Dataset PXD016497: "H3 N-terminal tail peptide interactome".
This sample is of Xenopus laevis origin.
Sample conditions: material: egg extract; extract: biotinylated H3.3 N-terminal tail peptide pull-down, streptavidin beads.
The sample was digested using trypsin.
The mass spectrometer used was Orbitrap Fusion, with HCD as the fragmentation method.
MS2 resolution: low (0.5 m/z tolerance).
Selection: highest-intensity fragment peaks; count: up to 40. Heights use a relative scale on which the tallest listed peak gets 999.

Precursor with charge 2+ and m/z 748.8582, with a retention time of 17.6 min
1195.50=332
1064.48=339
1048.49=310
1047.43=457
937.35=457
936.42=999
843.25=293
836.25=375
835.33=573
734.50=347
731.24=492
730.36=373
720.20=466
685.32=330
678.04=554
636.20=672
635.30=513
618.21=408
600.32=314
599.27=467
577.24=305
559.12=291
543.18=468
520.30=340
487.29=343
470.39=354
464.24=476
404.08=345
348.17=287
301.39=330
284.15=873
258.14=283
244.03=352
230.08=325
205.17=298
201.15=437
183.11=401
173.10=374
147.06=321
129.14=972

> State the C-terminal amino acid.
The residue is lysine (K).

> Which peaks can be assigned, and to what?
147.06 = y1 +K, 520.30 = y4 +NMQ, 635.30 = y5 +D, 734.50 = y6 +V, 835.33 = y7 +T, 936.42 = y8 +T, 1064.48 = y9 +Q, 1195.50 = y10 +M, 201.15 = b2 +VT, 129.14 = y1-H2O, 258.14 = y2-NH3, 183.11 = b2-H2O, 284.15 = b3-H2O, 173.10 = a2, 836.25 = y7 M+1, 937.35 = y8 M+1

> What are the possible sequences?
VTTMQTTVDNMQK, probability 99%